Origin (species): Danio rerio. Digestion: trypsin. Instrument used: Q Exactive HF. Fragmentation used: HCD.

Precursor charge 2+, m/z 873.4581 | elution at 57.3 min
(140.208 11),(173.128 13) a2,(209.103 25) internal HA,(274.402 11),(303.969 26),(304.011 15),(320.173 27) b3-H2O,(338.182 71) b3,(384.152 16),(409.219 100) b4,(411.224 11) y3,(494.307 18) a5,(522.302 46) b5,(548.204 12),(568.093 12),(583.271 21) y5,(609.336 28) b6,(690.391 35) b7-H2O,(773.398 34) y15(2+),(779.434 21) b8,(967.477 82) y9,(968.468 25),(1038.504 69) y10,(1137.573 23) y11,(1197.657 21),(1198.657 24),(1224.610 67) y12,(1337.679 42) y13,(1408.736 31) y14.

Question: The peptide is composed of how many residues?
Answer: Its length is 17 residues.

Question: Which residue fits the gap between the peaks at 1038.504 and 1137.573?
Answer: For a gap of 99.069, the match is valine (V), with residue mass 99.068.

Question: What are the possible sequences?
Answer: SIHALSVAPSTVGDYTK, 0.99